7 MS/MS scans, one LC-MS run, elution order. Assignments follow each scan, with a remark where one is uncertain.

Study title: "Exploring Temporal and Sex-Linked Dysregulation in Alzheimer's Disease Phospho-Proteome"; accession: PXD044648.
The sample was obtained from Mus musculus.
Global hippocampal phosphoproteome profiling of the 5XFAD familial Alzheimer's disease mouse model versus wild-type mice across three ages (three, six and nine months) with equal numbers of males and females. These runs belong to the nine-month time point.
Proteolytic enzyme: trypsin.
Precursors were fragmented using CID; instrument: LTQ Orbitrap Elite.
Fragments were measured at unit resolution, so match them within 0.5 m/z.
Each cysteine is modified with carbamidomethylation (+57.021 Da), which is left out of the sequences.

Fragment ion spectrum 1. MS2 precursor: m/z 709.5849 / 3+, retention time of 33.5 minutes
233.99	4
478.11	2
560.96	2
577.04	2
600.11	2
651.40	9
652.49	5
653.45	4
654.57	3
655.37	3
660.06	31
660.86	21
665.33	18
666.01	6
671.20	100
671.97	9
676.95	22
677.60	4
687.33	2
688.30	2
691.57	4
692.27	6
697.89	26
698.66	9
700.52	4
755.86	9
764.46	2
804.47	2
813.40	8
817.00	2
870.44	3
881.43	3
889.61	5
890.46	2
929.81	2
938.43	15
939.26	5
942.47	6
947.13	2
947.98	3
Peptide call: QN(deam)GSNDS(ph)DRYSDNDEDSK
Probability correct: 80%
Also possible: another sequence or form (prob. 20%)
Precursor neutral mass: 2125.733 Da
Marked peaks: 478.11 is y4; 560.96 is b10-H3PO4(2+); 600.11 is b6-NH3; 676.95 is precursor-H3PO4(3+); 755.86 is y12(2+); 764.46 is y13-H3PO4(2+); 813.40 is y13(2+); 870.44 is y14(2+); 938.43 is b16-H2O(2+)

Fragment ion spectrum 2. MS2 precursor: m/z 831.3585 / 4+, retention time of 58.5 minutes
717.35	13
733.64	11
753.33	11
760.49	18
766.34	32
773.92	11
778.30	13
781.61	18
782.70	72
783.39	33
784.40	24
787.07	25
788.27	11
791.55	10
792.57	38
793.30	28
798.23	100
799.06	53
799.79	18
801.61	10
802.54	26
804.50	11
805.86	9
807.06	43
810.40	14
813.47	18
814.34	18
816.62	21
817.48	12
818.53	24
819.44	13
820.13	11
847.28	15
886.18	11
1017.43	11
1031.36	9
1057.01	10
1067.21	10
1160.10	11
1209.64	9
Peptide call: unidentified
Precursor neutral mass: 3321.405 Da

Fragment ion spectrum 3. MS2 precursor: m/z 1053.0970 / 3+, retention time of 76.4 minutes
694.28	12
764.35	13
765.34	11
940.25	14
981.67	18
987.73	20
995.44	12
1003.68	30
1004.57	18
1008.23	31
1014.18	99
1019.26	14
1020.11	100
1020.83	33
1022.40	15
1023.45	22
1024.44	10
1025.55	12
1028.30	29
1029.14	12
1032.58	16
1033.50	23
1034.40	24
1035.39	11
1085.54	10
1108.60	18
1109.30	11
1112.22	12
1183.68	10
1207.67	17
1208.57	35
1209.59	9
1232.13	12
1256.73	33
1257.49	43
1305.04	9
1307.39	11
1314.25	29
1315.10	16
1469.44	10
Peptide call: ESLAQGPDAATADELSS(ph)LGSDS(ph)EANGFAER picked at isotope +2
Probability correct: 10%
Also possible: ESLAQGPDAATADELSS(ph)LGS(ph)DSEANGFAER picked at isotope +2 (prob. 10%); ESLAQGPDAATADELS(ph)SLGSDS(ph)EANGFAER picked at isotope +2 (prob. 10%); ESLAQGPDAATADELS(ph)SLGS(ph)DSEANGFAER picked at isotope +2 (prob. 10%); another sequence or form (prob. 60%)
Localization is not certain.
Precursor neutral mass: 3156.269 Da (M+2 peak)
Marked peaks (first sequence): 764.35 is y7; 940.25 is b10; 1020.11 is precursor-H3PO4(3+); 1022.40 is y18(2+); 1023.45 is b11-H2O; 1024.44 is b11-H2O 13C; 1108.60 is y20(2+); 1232.13 is b24(2+); 1314.25 is y25(2+)

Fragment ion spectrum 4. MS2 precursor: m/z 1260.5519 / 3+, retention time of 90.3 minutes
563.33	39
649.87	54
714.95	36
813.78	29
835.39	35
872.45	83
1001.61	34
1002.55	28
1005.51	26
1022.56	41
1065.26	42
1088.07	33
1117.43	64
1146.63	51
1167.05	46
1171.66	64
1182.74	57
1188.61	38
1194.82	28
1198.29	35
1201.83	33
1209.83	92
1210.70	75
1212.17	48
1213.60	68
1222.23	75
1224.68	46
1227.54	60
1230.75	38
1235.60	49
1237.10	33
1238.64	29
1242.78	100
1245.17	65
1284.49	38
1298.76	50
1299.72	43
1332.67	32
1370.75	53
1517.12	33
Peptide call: LIS(ph)DFEDTDGEGGAYTDNELEEPAEEPLVSSITR picked at isotope +1
Probability correct: 60%
Also possible: LISDFEDT(ph)DGEGGAYTDNELEEPAEEPLVSSITR picked at isotope +1 (prob. 25%)
Localization is not certain.
Protein: Tight junction protein 2 (Tjp2, Q9Z0U1); Precursor neutral mass: 3778.634 Da (M+1 peak)
Marked peaks (first sequence): 563.33 is y5; 872.45 is y8; 1001.61 is y9; 1002.55 is y9 13C; 1005.51 is y18-H2O(2+); 1065.26 is y19(2+); 1146.63 is y20(2+); 1201.83 is y11; 1227.54 is precursor-H3PO4(3+); 1238.64 is y23(2+); 1298.76 is y12; 1299.72 is y12 13C

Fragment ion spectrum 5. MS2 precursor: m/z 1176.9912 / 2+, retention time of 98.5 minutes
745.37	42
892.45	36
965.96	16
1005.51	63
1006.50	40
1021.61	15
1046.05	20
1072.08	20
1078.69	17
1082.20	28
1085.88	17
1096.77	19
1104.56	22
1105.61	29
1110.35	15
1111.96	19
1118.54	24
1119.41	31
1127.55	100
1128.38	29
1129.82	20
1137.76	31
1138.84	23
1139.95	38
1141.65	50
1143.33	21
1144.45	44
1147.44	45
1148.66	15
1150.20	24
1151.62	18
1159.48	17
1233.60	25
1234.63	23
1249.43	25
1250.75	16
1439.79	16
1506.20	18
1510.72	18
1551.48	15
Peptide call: DEEADS(ph)DNYEVLFNLEELK picked at isotope +1
Probability correct: 90%
Modifications: phosphorylation on S6; Protein: Prolyl endopeptidase-like (Prepl, Q8C167); Precursor neutral mass: 2351.968 Da (M+1 peak); Order not fixed by the main ion series: D1-D7, N8-Y9, N14-K19
Marked peaks: 745.37 is y6; 892.45 is y7; 1005.51 is y8; 1006.50 is y8 13C; 1104.56 is y9; 1119.41 is b9 or y18(2+); 1127.55 is precursor-H3PO4(2+); 1233.60 is y10; 1234.63 is y10 13C; 1249.43 is b11-H3PO4; 1510.72 is y12

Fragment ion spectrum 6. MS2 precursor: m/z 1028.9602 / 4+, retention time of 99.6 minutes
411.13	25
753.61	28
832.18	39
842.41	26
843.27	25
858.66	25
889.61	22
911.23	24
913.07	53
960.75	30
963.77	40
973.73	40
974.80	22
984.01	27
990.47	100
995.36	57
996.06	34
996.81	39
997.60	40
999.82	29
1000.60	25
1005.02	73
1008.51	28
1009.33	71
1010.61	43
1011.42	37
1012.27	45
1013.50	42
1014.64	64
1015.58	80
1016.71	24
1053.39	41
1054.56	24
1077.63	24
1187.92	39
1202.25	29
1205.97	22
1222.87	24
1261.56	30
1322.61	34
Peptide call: DLATVNTNPFDEPDVTELNPFGDPDSEEPITETTS(ph)PK picked at isotope +1
Probability correct: 30%
Also possible: another sequence or form (prob. 70%)
Precursor neutral mass: 4111.812 Da (M+1 peak)
Marked peaks: 411.13 is y3; 1053.39 is y9; 1054.56 is y9 13C

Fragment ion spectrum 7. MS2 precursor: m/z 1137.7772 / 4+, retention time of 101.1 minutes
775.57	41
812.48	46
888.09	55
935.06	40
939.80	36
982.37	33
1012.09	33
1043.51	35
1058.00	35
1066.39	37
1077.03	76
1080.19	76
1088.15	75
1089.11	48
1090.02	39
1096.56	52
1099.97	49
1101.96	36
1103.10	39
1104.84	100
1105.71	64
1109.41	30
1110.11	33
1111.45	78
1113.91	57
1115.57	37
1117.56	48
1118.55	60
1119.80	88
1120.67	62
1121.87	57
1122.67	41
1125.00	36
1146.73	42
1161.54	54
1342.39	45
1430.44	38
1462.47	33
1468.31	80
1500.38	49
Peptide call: no reliable match
Precursor neutral mass: 4547.080 Da